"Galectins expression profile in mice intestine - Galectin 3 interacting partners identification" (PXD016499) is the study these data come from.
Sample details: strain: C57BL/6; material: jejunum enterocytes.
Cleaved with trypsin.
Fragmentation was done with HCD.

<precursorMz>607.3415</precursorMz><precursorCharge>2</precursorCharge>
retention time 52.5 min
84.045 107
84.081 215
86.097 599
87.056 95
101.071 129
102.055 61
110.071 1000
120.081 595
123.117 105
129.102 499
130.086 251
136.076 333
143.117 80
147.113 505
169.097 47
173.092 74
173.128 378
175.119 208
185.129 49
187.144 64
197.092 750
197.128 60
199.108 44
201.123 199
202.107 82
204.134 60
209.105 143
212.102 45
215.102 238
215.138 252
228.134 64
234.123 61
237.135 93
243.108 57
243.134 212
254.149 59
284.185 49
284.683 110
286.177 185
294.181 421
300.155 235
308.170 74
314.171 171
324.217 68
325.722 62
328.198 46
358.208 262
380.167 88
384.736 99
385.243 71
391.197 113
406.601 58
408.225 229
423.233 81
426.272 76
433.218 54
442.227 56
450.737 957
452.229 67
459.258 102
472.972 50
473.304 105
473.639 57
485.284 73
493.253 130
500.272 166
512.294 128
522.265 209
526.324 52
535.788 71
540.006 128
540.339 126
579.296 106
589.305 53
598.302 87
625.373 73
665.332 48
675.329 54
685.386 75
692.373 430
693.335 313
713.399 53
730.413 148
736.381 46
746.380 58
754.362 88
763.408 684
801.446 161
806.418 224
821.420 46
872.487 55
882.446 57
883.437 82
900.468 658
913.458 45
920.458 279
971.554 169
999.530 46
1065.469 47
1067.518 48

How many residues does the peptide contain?
Residue count: 12.

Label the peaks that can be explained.
84.045	Imm-E-H2O
84.081	Imm-K-NH3
86.097	Imm-L/I
87.056	Imm-N
102.055	Imm-E
129.102	y1-H2O
130.086	y1-NH3
147.113	y1
215.138	a2
243.134	b2
300.155	b3
358.208	y3
442.227	y4-NH3
459.258	y4
730.413	y7
801.446	y8
971.554	y10

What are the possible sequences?
LEGLATAVTPNK
Confidence in the match: 0.99

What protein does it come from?
Oxysterol-binding protein-related protein 11 (Osbpl11, Q8CI95), residues 19 to 30.

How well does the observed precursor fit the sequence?
Referenced to the computed m/z of 607.3430, the error is -2.4 ppm.

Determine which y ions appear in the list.
y1, y3, y4, y7, y8 and y10.